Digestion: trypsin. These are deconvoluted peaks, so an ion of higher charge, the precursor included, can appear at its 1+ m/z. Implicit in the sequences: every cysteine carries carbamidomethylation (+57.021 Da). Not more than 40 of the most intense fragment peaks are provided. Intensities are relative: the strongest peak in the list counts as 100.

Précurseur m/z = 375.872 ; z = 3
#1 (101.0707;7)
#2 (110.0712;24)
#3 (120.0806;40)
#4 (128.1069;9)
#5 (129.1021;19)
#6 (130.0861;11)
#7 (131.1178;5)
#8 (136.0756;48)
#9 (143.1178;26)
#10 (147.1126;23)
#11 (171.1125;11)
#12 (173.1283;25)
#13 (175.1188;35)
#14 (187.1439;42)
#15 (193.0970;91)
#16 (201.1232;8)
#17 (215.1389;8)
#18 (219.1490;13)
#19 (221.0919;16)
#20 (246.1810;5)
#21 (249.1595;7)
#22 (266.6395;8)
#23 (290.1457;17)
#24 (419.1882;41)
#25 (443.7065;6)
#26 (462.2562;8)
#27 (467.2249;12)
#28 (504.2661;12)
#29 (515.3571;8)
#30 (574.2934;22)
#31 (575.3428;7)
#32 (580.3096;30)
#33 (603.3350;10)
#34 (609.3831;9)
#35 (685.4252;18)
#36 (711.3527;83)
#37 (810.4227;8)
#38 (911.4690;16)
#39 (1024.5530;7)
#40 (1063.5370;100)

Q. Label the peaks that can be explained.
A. 175.1188 y(1) +R, 574.2934 y(5), 711.3527 y(6) +H, 810.4227 y(7) +V, 911.4690 y(8) +T, 1024.5530 y(9) +L, 215.1389 b(2) +TL, 504.2661 y(9)-NH3++, 187.1439 a(2), 101.0707 Q immonium, 110.0712 H immonium

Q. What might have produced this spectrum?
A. TLTVHGDQVR
Estimated confidence: 0.99
Other possibilities: none

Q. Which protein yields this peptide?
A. Phytochrome B (PHYB, P29130, Nicotiana tabacum), residues 1005 to 1014; the same sequence is also encoded elsewhere (other genes: 4).